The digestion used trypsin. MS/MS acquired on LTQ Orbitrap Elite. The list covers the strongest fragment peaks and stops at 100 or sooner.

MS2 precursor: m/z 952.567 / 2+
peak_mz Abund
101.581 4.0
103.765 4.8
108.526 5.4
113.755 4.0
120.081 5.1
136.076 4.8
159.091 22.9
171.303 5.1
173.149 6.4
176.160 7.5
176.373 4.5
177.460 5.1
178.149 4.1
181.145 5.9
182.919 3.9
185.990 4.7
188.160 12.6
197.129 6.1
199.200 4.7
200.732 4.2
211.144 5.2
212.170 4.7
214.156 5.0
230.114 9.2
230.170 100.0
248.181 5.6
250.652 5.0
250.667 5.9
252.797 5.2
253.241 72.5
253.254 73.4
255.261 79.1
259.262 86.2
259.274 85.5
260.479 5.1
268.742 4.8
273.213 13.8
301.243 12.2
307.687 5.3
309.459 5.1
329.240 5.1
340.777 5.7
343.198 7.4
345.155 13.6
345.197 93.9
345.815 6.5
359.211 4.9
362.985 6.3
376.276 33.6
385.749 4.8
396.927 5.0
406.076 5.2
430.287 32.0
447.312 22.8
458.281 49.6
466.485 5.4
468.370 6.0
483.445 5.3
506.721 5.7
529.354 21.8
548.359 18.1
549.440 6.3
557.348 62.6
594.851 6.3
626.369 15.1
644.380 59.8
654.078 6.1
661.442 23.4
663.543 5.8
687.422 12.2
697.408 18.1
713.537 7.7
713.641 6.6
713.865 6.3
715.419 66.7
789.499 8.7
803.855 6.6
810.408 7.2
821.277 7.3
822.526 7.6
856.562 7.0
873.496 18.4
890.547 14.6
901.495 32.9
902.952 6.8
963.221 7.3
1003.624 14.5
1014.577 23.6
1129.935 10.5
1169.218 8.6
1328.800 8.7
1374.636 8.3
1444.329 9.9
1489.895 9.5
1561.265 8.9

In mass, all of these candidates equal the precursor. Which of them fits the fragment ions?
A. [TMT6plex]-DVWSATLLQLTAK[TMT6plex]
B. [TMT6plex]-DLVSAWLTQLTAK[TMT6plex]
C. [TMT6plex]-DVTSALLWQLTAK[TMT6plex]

Option B. Number of matched b and y ions: 6 for A, 14 for B and 6 for C.

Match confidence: 99%
Marked peaks:
159.091  immonium W
230.170  intact tag
343.198  LTQ internal
345.155  SAW internal
345.197  b1
376.276  y1
430.287  a2
447.312  y2
458.281  b2
529.354  a3
548.359  y3
557.348  b3
626.369  b4-H2O
644.380  b4
661.442  y4
687.422  a5
697.408  b5-H2O
715.419  b5
789.499  y5
873.496  a6
890.547  y6
901.495  b6
1003.624  y7
1014.577  b7